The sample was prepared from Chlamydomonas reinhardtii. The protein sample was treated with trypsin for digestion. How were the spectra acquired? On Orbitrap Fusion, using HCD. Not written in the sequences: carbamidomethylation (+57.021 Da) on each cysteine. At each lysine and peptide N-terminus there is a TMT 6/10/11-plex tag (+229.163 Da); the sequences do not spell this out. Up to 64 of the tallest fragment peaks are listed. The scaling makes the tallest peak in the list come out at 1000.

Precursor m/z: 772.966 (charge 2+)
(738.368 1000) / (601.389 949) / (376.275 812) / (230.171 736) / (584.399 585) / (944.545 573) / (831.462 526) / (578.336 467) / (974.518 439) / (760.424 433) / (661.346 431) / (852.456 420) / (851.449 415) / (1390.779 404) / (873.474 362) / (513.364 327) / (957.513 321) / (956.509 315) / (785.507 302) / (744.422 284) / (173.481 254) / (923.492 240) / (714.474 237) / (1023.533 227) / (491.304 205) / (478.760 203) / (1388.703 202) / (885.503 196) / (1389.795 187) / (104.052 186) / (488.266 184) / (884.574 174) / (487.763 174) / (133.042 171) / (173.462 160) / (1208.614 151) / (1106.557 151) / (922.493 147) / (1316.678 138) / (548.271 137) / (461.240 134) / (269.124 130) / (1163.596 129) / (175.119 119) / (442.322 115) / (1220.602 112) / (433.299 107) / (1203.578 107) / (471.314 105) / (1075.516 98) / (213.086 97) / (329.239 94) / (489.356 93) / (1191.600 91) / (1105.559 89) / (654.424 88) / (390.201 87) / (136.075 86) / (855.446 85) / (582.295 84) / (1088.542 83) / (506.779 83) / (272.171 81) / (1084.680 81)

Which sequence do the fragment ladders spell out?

The precursor appears at m/z 772.966 with charge 2+; its neutral mass is 1543.917 Da.

y ladder, starting at 19.018 for water plus a proton, read from the C-terminus:
y1 376.275: +357.257 = K(+229.16)
y2 433.299: +57.024 = G
y4 601.389: +168.090 = possibly A + P (order not shown)
y5 714.474: +113.085 = L/I
y6 785.507: +71.033 = A
y7 884.574: +99.067 = V
y9 1084.680: +200.106 = possibly L/I + S, or T + V (order not shown)
Going from the last y ion to the whole peptide (MH+): 460.24 = possibly A + C(+57.02), after taking off the terminal +229.16 (order not shown)

b ladder as read from the N-terminus, with a proton (1.007) as the base:
b1 390.201: +389.194 = C(+57.02) with the terminal +229.16
b2 461.240: +71.039 = A
b3 548.271: +87.031 = S
b4 661.346: +113.075 = L/I
b5 760.424: +99.078 = V
b6 831.462: +71.038 = A
b7 944.545: +113.083 = L/I

These singly charged ions give only part of the sequence: CASLVAL[168.090]GK. L is written for L/I.

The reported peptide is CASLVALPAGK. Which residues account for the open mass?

PA accounts for the 168.090 gap (calc. 168.090).
Total: 1543.916 Da calculated, 1543.917 Da from the precursor.

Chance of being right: 0.99
Ions assigned: y1 376.275, y2 433.299, y4 601.389, y5 714.474, y6 785.507, y7 884.574, y9 1084.680, b1 390.201, b2 461.240, b3 548.271, b4 661.346, b5 760.424, b6 831.462, b7 944.545, C(cam) immonium 133.042, cleaved tag 230.171